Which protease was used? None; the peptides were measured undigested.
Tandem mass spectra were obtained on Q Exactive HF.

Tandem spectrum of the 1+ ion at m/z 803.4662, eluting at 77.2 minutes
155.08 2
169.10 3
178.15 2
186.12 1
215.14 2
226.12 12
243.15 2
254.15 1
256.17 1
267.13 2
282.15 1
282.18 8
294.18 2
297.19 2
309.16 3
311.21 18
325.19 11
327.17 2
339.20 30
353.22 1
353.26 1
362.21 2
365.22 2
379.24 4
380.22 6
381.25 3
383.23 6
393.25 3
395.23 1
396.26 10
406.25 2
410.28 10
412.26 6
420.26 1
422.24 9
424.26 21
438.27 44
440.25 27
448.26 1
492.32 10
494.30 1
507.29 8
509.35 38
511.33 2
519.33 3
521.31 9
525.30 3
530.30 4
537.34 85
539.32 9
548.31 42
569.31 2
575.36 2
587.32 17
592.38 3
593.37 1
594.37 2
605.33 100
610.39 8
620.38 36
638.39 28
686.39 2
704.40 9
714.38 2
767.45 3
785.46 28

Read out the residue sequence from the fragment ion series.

The precursor ion (m/z 803.4662, charge 1+) has a neutral mass of 802.459 Da.

The y-ion series, read from the C-terminus, with a start of 19.018 (water plus a proton):
y2 267.13: +248.11 = maybe F + T; order not shown
y3 380.22: +113.09 = L/I
y5 548.31: +168.09 = maybe A + P; order not shown
y6 605.33: +57.02 = G
y7 704.40: +99.07 = V
Going from the last y ion to the whole peptide (MH+): 99.07 = V

The b ions, taken from the N-terminus, build up from a proton (1.007):
b 256.17: +255.16 = maybe R + V; order not shown
b 353.22: +97.05 = P
b 424.26: +71.04 = A
b 537.34: +113.08 = L/I
b 638.39: +101.05 = T
Beyond the last b ion, up to the whole peptide (MH+, less water): 147.07 = F

The peptide assignment is VVGPALTF, for which the calculated mass is 802.459 Da. The ladders do not distinguish L from I.

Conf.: secure, 99%
Fragment annotation:
| m/z | ion |
|---|---|
| 155.08 | GP internal |
| 169.10 | PA internal |
| 215.14 | LT internal |
| 226.12 | GPA internal |
| 254.15 | VGP internal |
| 256.17 | b3 |
| 267.13 | y2 |
| 282.18 | PAL internal |
| 325.19 | VGPA internal |
| 339.20 | GPAL internal |
| 353.22 | b4 |
| 362.21 | y3-H2O |
| 380.22 | y3 |
| 383.23 | PALT internal |
| 396.26 | a5 |
| 406.25 | b5-H2O |
| 424.26 | b5 |
| 509.35 | a6 |
| 519.33 | b6-H2O |
| 530.30 | y5-H2O |
| 537.34 | b6 |
| 548.31 | y5 |
| 587.32 | y6-H2O |
| 605.33 | y6 |
| 610.39 | a7 |
| 620.38 | b7-H2O |
| 638.39 | b7 |
| 686.39 | y7-H2O |
| 704.40 | y7 |
| 785.46 | prec-H2O |